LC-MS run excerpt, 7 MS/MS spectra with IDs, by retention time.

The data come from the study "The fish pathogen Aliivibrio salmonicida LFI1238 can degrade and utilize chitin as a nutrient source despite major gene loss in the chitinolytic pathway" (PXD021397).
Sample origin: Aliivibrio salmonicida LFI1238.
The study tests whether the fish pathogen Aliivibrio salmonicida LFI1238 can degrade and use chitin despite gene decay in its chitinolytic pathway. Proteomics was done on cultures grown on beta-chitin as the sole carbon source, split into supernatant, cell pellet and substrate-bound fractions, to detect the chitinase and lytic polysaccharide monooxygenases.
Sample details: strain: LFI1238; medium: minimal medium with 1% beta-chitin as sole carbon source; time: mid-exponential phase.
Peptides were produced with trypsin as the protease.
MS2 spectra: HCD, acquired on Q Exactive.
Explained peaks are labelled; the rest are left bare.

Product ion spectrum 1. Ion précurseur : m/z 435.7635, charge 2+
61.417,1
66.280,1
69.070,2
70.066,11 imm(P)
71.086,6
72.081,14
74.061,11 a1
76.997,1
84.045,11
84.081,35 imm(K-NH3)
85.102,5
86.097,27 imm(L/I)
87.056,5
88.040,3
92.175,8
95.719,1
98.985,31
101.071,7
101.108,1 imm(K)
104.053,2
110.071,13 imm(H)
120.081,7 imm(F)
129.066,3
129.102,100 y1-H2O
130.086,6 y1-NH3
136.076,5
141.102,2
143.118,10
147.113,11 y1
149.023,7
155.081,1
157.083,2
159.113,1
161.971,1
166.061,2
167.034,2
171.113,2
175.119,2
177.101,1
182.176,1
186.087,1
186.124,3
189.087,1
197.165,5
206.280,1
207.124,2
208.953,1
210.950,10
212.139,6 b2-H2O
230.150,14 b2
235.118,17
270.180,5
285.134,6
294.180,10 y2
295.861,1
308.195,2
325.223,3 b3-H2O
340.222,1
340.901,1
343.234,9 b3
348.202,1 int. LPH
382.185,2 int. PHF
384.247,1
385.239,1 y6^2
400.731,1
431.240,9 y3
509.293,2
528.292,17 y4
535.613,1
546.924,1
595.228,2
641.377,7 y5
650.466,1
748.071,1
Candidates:
- TKLPHFK (very high, 99%)
Modifications: none; Explained intensity: 59%; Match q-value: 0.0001; Protein's organism: Aliivibrio salmonicida; Neutral mass: 869.512 Da; Residues whose order the peaks leave open: none

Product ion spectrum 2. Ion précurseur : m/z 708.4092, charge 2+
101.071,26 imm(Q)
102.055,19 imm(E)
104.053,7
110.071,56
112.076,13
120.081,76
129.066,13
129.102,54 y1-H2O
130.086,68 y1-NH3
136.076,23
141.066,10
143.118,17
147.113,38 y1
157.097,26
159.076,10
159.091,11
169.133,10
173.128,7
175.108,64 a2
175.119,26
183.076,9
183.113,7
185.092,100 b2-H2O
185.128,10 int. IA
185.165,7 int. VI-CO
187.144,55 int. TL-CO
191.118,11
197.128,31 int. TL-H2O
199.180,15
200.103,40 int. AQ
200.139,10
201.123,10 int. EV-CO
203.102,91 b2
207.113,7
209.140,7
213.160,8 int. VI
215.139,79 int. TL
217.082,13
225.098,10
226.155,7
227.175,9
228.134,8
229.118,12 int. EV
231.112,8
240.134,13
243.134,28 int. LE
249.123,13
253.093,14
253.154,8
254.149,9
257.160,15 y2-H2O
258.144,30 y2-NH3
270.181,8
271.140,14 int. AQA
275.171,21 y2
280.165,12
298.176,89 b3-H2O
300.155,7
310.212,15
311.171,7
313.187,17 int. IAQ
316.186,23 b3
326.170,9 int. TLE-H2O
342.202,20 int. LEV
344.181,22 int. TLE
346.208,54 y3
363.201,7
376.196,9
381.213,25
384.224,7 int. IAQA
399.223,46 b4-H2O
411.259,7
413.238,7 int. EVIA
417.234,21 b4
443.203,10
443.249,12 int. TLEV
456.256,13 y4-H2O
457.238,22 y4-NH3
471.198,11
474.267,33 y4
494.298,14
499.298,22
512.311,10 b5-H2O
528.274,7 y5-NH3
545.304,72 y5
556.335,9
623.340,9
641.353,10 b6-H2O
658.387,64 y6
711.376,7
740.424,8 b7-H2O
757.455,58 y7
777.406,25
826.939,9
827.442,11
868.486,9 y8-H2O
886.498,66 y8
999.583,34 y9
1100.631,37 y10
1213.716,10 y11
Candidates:
- TTLTLEVIAQAQK (very high, 99%)
Modifications: none; Explained intensity: 69%; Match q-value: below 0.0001; Protein's organism: Aliivibrio salmonicida; Neutral mass: 1414.804 Da; Residues whose order the peaks leave open: none

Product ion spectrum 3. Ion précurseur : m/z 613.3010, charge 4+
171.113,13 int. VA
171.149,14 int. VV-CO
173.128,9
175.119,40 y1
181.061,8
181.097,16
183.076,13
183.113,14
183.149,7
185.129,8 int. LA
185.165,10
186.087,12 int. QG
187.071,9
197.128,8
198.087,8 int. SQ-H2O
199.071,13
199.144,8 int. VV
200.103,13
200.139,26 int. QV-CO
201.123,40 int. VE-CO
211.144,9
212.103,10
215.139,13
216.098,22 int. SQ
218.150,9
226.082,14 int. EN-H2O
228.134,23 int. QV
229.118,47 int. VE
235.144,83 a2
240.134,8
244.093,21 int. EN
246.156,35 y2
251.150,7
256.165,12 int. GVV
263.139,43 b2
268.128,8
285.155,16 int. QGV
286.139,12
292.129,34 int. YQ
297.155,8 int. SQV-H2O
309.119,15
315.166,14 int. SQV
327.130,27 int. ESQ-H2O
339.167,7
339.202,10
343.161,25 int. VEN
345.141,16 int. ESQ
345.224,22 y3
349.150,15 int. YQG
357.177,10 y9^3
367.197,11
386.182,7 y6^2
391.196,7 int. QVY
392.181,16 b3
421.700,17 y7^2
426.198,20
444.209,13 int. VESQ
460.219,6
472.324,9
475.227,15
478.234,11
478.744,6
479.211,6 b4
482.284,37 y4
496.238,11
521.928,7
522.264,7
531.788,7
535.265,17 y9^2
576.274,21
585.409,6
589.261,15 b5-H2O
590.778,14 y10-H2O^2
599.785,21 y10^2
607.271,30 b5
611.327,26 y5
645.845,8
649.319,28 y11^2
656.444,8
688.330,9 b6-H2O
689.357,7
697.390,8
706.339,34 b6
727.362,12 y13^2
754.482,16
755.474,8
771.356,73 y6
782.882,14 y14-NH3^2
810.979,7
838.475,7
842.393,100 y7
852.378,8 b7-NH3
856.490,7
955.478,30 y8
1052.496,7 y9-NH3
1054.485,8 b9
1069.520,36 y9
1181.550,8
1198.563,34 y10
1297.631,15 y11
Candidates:
- YVESQVYQGVVENLAC(cam)EHVAR (very high, 99%)
Modifications: carbamidomethylation on C16; Explained intensity: 74%; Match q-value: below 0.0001; Protein's organism: Aliivibrio salmonicida; Neutral mass: 2449.175 Da; Residues whose order the peaks leave open: Y1-V2, Y7-Q8

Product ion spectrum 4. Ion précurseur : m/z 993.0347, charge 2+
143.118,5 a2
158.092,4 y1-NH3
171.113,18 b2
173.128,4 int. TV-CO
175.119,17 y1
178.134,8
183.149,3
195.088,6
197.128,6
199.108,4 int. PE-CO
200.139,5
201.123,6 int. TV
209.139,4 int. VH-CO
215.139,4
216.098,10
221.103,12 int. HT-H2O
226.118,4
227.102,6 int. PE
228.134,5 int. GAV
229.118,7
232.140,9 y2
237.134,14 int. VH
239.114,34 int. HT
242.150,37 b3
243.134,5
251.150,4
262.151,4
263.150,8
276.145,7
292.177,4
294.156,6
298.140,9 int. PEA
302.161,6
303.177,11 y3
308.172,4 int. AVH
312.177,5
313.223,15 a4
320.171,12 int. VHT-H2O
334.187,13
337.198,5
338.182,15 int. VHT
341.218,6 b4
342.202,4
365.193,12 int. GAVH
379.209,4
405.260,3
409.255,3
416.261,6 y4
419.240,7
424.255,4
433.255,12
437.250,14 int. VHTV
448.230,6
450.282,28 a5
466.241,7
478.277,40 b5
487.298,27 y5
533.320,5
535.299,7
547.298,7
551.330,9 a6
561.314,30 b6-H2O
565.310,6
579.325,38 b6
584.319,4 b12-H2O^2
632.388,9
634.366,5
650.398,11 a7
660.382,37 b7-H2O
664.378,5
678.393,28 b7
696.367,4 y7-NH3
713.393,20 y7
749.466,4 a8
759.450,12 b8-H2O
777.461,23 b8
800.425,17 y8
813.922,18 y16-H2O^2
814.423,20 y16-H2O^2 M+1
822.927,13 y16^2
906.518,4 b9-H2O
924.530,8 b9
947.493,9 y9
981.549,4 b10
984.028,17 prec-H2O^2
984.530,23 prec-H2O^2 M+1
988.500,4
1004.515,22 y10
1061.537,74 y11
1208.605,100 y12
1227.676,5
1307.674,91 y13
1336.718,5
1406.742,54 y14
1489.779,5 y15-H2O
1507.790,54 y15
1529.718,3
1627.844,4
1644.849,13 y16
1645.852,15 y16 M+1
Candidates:
- IGAVHTVVFGGFSPEALAGR (very high, 99%)
Modifications: none; Explained intensity: 83%; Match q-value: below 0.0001; Protein's organism: Aliivibrio salmonicida; Neutral mass: 1984.055 Da; Residues whose order the peaks leave open: I1-G2, P14-E15

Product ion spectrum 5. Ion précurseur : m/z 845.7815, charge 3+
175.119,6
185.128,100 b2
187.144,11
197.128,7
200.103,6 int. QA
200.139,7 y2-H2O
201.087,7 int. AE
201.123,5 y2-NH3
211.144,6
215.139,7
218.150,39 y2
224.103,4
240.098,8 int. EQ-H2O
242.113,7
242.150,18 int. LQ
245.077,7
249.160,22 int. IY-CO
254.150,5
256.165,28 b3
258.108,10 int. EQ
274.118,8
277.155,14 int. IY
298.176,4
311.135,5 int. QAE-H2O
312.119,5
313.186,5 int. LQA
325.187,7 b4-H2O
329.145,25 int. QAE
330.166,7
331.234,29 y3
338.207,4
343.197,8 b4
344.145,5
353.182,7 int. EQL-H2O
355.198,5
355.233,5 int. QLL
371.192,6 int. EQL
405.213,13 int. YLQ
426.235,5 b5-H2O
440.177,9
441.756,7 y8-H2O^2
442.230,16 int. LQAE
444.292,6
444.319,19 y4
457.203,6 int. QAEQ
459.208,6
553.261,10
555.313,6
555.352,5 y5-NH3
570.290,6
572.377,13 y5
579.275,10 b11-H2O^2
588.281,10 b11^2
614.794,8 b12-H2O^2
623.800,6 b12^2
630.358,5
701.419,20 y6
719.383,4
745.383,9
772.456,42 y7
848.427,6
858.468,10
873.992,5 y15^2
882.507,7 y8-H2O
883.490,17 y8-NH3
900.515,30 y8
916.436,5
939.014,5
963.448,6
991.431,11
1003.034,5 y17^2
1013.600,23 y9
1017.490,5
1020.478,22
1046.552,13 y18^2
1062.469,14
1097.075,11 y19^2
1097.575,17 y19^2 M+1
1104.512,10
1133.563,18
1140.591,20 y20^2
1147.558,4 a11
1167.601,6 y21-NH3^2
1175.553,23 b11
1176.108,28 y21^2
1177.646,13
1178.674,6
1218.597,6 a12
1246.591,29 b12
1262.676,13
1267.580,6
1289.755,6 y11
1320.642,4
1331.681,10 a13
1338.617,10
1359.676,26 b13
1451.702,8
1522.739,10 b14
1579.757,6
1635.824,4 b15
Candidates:
- ALASTSEEERTAIYLQAEQLLAK (very high, 99%)
Modifications: none; Explained intensity: 71%; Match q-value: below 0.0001; Protein's organism: Aliivibrio salmonicida; Neutral mass: 2534.323 Da; Residues whose order the peaks leave open: A1-L2, E9-T11, A22-K23

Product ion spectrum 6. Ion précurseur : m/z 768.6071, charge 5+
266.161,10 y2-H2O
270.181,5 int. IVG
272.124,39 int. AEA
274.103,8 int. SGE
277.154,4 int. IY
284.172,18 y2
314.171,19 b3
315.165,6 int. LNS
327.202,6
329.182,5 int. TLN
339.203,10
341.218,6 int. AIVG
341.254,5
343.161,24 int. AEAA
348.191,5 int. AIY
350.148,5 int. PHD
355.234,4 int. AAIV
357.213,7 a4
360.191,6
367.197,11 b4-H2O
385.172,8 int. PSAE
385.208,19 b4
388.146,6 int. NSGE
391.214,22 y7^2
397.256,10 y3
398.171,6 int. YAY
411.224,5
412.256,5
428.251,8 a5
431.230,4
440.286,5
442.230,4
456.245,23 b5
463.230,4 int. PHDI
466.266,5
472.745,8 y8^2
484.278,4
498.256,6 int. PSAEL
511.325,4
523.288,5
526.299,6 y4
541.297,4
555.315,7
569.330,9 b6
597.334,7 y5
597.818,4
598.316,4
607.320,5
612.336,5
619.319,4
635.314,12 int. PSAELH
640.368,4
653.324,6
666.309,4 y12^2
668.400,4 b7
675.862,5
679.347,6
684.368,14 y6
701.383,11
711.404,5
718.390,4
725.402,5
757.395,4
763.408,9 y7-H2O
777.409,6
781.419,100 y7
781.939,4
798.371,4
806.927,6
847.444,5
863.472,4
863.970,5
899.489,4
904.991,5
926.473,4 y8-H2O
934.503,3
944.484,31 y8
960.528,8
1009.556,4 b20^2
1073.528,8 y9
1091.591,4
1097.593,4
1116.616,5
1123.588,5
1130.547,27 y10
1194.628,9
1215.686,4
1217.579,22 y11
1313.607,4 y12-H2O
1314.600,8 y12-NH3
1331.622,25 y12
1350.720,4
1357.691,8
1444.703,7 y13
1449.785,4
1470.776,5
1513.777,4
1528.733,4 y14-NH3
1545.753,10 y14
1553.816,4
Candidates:
- IAEAAIVGVPHDIKGQAIYAYITLNSGEYPSAELHK (very high, 99%)
Modifications: none; Explained intensity: 70%; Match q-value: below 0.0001; Protein's organism: Aliivibrio salmonicida; Neutral mass: 3837.999 Da; Residues whose order the peaks leave open: I1-E3, G8-A20, Y21-I22, H35-K36

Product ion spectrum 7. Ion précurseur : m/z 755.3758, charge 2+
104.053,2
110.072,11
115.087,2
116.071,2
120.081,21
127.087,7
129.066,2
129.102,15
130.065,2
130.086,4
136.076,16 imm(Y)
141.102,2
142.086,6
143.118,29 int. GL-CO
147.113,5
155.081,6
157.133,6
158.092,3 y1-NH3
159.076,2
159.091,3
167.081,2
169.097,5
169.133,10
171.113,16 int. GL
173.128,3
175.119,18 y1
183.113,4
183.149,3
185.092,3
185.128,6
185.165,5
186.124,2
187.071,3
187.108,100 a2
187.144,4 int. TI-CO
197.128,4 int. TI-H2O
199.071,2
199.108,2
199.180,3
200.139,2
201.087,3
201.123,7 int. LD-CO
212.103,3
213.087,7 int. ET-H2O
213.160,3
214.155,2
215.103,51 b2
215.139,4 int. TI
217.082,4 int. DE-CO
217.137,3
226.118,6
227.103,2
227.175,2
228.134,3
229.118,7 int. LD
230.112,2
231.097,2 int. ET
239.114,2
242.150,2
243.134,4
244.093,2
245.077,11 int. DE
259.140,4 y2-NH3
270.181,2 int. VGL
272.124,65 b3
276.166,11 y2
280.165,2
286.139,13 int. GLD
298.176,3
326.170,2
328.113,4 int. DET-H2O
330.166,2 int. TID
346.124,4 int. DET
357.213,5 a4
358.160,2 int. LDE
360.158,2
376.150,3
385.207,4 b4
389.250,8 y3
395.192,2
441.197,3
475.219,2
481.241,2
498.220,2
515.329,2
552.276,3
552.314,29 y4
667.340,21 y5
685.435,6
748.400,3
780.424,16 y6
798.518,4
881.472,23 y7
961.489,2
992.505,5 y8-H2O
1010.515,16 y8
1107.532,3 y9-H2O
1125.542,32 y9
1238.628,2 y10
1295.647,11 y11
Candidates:
- DVGLDETIDYLTR (very high, 99%)
Modifications: none; Explained intensity: 71%; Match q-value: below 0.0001; Protein's organism: Aliivibrio salmonicida; Neutral mass: 1508.737 Da; Residues whose order the peaks leave open: D1-V2